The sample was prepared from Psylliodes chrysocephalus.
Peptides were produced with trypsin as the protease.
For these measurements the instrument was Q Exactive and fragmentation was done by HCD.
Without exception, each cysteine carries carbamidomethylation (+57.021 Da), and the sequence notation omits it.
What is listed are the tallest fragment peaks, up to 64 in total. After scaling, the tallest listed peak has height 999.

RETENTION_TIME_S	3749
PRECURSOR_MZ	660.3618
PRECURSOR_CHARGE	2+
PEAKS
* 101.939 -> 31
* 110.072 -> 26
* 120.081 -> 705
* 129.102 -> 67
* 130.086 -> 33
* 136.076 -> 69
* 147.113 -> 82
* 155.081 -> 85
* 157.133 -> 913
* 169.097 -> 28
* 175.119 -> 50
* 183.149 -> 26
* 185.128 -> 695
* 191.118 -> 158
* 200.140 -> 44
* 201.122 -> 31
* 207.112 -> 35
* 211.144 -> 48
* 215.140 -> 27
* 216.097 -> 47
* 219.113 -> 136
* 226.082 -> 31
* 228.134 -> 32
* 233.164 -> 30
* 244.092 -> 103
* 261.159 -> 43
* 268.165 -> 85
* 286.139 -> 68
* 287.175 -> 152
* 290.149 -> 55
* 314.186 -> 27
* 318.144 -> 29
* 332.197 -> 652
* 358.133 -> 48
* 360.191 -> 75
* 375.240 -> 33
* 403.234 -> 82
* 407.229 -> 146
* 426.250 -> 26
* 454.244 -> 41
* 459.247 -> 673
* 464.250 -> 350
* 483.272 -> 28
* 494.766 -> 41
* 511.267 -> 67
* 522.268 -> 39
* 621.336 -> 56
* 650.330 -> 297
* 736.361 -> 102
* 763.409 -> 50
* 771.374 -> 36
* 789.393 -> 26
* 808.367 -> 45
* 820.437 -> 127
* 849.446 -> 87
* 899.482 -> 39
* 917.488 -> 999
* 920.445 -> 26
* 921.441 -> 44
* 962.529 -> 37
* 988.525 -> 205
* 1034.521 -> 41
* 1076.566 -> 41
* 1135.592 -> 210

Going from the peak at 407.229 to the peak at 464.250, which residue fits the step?
Taking the difference yields 57.021, in agreement with glycine (G), residue mass 57.021.

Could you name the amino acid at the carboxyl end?
That is lysine (K).

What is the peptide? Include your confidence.
#1 AIFAPGIWGPYK	0.99

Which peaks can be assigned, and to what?
120.081 (F immonium), 129.102 (y1-H2O+), 130.086 (y1-NH3+), 136.076 (Y immonium), 147.113 (y1+), 155.081 (internal PG), 157.133 (a2+), 169.097 (internal AP), 185.128 (b2+), 191.118 (internal FA-CO), 219.113 (internal FA), 233.164 (internal IF-CO), 261.159 (internal IF), 268.165 (internal PGI), 314.186 (b3-H2O+), 318.144 (internal GPY), 332.197 (b3+), 375.240 (a4+), 403.234 (b4+), 407.229 (y3+), 454.244 (internal PGIW), 459.247 (y8++), 464.250 (y4+), 494.766 (y9++), 511.267 (internal PGIWG), 650.330 (y5+), 763.409 (y6+), 820.437 (y7+), 917.488 (y8+), 988.525 (y9+), 1135.592 (y10+)

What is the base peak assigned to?
You are looking at y8+ at m/z 917.488, which corresponds to the last 8 residues (PGIWGPYK), charge 1+.

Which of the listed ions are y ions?
y1, y3, y4, y5, y6, y7, y8, y9 and y10.